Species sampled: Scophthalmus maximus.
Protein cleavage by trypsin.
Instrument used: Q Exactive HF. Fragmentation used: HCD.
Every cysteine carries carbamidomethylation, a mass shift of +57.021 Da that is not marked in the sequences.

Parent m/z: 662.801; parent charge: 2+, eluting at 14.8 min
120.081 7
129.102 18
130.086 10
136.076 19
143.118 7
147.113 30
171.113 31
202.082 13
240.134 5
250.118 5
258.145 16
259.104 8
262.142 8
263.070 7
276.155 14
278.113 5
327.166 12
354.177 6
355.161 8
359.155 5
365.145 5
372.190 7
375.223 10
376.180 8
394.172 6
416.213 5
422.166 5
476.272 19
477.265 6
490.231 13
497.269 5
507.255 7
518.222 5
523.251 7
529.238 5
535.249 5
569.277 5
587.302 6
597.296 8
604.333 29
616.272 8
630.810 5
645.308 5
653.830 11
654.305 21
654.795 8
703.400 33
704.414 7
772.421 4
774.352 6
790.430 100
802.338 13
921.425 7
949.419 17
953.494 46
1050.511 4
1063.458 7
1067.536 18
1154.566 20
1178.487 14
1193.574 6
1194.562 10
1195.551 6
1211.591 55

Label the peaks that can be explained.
[(147.113, "y_1"), (262.142, "y_2"), (376.180, "y_3"), (523.251, "y_4"), (529.238, "b_4"), (616.272, "b_5"), (802.338, "b_6"), (949.419, "b_7"), (1063.458, "b_8"), (1178.487, "b_9"), (129.102, "y_1-H2O"), (130.086, "y_1-NH3"), (359.155, "y_3-NH3"), (774.352, "a_6"), (921.425, "a_7"), (120.081, "F immonium")]

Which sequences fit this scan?
RDQESWFNDK, 99%
Probably co-isolated: IGSNYSVQTVEK (2+), giving b_2 171.113, b_3 258.145, y_2 276.155, b_4 372.190, y_3 375.223, y_4 476.272, b_5 535.249, y_5 604.333, y_6 703.400, y_7 790.430, y_8 953.494, y_9 1067.536, y_10 1154.566, y_11 1211.591